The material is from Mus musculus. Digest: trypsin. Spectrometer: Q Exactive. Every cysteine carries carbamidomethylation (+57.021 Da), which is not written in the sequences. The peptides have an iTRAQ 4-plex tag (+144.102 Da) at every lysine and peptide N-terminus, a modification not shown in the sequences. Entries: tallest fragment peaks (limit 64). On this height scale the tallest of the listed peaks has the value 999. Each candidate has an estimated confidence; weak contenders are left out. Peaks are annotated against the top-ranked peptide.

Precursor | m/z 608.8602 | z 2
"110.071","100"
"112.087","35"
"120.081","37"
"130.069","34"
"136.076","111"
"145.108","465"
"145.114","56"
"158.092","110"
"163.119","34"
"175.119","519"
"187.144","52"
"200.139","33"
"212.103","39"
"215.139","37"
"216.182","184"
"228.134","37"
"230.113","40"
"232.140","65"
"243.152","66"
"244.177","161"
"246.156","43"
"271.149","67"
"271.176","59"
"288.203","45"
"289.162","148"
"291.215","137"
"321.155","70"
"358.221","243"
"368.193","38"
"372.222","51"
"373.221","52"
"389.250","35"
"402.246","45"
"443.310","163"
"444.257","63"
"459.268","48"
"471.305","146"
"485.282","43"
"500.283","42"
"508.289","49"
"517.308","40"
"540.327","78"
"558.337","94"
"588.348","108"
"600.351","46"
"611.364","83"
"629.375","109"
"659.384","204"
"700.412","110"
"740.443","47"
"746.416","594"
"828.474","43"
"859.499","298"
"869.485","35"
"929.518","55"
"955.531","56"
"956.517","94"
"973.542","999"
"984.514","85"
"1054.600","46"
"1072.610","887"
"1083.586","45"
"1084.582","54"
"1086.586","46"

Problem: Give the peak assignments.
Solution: 175.119 is y1 +R, 288.203 is y2 +L, 389.250 is y3 +T, 517.308 is y4 +Q, 588.348 is y5 +A, 659.384 is y6 +A, 746.416 is y7 +S, 859.499 is y8 +L, 973.542 is y9 +N, 244.177 is b1 +V, 358.221 is b2 +N, 471.305 is b3 +L, 558.337 is b4 +S, 629.375 is b5 +A, 700.412 is b6 +A, 828.474 is b7 +Q, 929.518 is b8 +T, 158.092 is y1-NH3, 271.176 is y2-NH3, 372.222 is y3-NH3, 500.283 is y4-NH3, 955.531 is y9-H2O, 956.517 is y9-NH3, 540.327 is b4-H2O, 611.364 is b5-H2O, 216.182 is a1, 443.310 is a3, 600.351 is parent-NH3++, 187.144 is internal TL-CO, 200.139 is internal NL-CO, 212.103 is internal QT-H2O, 215.139 is internal TL, 228.134 is internal NL, 230.113 is internal QT, 112.087 is imm R-NH3, 145.108 is cleaved tag

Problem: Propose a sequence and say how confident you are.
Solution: VNLSAAQTLR [firm, 99%]